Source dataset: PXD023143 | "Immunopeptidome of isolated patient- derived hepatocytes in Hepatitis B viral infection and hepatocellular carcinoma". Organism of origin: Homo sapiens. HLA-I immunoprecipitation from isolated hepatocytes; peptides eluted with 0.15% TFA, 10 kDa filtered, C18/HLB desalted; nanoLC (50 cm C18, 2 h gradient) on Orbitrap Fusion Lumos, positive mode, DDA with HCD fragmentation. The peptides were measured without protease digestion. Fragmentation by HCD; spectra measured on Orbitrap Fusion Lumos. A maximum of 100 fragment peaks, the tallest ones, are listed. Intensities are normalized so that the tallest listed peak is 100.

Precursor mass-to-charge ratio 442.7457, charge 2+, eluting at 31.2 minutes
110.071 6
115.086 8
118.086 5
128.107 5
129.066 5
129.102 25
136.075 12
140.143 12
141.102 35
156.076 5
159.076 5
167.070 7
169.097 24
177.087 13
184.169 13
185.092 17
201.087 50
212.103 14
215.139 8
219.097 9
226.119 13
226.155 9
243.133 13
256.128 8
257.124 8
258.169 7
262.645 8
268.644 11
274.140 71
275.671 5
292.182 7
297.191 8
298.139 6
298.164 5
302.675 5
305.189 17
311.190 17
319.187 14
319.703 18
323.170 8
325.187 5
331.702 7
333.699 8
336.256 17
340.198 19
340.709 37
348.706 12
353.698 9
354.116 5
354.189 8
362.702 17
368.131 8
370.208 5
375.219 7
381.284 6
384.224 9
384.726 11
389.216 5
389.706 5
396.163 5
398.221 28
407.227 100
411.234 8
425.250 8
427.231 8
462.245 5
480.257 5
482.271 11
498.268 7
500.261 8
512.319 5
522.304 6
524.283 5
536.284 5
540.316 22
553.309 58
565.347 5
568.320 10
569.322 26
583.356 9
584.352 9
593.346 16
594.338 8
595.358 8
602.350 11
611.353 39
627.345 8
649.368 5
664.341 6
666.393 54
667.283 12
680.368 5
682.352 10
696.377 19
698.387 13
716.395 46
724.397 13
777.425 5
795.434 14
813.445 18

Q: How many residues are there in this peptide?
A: It contains 9 residues.

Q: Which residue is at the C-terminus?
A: Alanine (A)

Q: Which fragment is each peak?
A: a2 = 141.10, y2-H2O = 159.08, b2 = 169.10, y2 = 177.09, y3-H2O = 256.13, y3 = 274.14, internal PNK = 340.20, b8-H2O(2+) = 389.22, b8-NH3(2+) = 389.71, b8(2+) = 398.22, y8(2+) = 407.23, b4 = 411.23, internal PNKS = 427.23, b5-H2O = 480.26, b5 = 498.27, internal PNKSL = 540.32, a6 = 583.36, b6-H2O = 593.35, y6 = 602.35, b6 = 611.35, y7-H2O = 698.39, y7 = 716.40, b8-H2O = 777.43, b8 = 795.43, y8 = 813.45

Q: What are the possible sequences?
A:
- APNKSLPSA [99%]

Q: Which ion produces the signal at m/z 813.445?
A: m/z 813.445 is identified as y8, representing the last 8 residues (PNKSLPSA), charge 1+.

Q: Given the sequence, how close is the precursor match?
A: Referenced to the computed m/z of 442.7454, the error is +0.6 ppm.

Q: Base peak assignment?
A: The peak at m/z 407.227 is assigned to y8(2+), which represents the last 8 residues (PNKSLPSA), charge 2+.

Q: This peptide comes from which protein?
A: U4/U6.U5 tri-snRNP-associated protein 1 (SART1, O43290), residues 663 to 671.